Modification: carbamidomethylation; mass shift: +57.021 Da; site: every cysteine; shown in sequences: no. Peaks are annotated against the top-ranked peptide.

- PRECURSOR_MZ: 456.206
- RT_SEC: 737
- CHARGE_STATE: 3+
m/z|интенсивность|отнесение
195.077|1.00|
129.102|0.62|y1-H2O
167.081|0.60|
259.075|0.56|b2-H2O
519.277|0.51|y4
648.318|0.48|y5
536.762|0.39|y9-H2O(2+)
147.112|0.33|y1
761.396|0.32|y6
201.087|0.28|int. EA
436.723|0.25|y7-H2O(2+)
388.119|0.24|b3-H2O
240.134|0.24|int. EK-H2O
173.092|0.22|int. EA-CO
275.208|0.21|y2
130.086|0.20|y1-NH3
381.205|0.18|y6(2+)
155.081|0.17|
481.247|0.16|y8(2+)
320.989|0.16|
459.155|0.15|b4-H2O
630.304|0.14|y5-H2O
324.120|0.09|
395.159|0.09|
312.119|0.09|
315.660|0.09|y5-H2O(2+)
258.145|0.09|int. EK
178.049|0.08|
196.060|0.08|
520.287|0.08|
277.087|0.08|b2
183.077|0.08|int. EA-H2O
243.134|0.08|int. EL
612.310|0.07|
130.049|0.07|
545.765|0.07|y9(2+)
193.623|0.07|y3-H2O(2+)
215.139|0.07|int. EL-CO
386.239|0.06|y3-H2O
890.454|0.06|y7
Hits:
1) EM(+15.99)EAELEDEKK | very strong
Modified residues: oxidation on M2 | Formula: C55H91N13O25S | Calculated mass: 1365.5970 Da | Explained intensity: 71% | Bond coverage: 8 of 10 | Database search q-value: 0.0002 | Source protein: Myosin-9 (MYH9, Q258K2) | Location: 1593-1603 | Precursor neutral mass: 1365.596 Da | Residues the ladder does not order: E1-M2, D8-E9

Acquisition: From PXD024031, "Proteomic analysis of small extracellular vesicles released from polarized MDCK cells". The sample originates from Canis lupus familiaris. Experimental condition: strain: MDCK; material: small extracellular vesicles (100,000 g pellet) from conditioned medium; medium: culture medium without fetal bovine serum. Protein cleavage by trypsin. Source instrument: Q Exactive.